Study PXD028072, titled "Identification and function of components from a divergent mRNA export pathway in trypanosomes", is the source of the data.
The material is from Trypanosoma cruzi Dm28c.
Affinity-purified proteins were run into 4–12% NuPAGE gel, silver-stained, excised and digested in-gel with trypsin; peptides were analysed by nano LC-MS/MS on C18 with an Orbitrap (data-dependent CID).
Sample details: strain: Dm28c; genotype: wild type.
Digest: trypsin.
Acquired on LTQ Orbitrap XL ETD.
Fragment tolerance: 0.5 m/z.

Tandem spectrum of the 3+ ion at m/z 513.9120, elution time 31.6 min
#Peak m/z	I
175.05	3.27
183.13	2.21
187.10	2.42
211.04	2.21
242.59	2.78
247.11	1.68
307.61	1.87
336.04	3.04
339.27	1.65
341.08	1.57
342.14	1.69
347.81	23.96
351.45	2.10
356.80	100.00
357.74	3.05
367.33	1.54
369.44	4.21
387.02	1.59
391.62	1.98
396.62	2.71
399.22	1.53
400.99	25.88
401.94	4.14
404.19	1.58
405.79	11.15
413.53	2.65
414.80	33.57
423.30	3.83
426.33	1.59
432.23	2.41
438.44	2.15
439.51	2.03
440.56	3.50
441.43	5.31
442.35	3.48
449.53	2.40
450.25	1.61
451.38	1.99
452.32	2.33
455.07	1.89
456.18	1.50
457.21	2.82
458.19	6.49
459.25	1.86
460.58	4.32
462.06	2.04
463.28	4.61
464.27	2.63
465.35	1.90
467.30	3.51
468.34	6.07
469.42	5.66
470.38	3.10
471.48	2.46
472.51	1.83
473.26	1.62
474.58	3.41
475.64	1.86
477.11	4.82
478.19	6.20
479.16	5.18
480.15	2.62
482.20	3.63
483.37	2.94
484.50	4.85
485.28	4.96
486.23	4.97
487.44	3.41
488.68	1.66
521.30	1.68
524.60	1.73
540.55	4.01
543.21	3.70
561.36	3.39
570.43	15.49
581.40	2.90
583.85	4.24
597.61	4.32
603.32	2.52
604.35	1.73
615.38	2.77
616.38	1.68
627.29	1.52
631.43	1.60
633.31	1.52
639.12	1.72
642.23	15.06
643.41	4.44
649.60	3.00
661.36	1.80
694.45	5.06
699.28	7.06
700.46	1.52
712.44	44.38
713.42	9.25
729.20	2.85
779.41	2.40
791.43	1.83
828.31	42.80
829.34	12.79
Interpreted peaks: 175.05: y1; 347.81: y6-H2O^2+; 356.80: y6^2+; 405.79: b8-H2O^2+; 414.80: b8^2+; 543.21: b5; 570.43: b11^2+ or y10-H2O^2+; 615.38: y5; 642.23: b6; 643.41: b6 13C; 699.28: b7; 700.46: b7 13C; 712.44: y6; 713.42: y6 13C; 828.31: b8; 829.34: b8 13C
First choice: SHSAC[Carbamidomethyl]VGEPLTPER
Certainty: 99%
Chemical formula: C63H102N20O23S
Theoretical neutral mass: 1538.7147 Da
Mass error: -0.4 ppm
Intensity explained: 56%
Cleavages seen: 6 of 13
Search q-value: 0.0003
Measured neutral mass: 1538.714 Da
Order not shown by the fragments: S1-C5, L10-E13